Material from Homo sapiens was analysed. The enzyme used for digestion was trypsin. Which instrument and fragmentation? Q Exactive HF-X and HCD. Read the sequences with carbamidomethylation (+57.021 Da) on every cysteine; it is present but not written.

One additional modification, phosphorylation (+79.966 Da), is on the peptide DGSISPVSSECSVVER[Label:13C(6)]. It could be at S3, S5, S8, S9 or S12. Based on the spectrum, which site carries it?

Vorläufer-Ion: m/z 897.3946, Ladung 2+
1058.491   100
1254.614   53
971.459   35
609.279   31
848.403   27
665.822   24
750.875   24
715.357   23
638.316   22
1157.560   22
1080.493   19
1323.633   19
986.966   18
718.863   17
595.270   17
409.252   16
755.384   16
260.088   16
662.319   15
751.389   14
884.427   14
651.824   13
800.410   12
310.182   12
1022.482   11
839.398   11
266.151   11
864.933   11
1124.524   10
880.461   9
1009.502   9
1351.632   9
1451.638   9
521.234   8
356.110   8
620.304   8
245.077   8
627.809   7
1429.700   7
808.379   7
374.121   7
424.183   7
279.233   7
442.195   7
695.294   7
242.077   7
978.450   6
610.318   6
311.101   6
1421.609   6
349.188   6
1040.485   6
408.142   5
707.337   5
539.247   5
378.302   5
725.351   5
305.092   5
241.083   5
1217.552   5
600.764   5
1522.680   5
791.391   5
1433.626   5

The modified residue is S5: DGSIS[Phospho]PVSSECSVVER[Label:13C(6)]. Evidence: b(3) at 260.088 and y(12) at 1421.609. Fits S5. Does not fit S3. The assignment to S5 agrees with y(9) at 1058.491, y(10) at 1157.560 and y(11) at 1254.614, while the assignment to S8 does not. S5 accounts for y(8) at 971.459, y(9) at 1058.491 and y(11) at 1254.614, which S9 cannot do.

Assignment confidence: 99%
Peak annotations:
310.182	y(2)
409.252	y(3)
755.384	y(6)
884.427	y(7)
971.459	y(8)
1058.491	y(9)
1157.560	y(10)
1254.614	y(11)
627.809	y(11)^2
1421.609	y(12)
260.088	b(3)
1040.485	y(9)-18
521.234	y(9)-17^2
1323.633	y(12)-98
662.319	y(12)-98^2
718.863	y(13)-98^2
242.077	b(3)-18
442.195	b(5)-98
539.247	b(6)-98
638.316	b(7)-98
725.351	b(8)-98
848.403	parent-98^2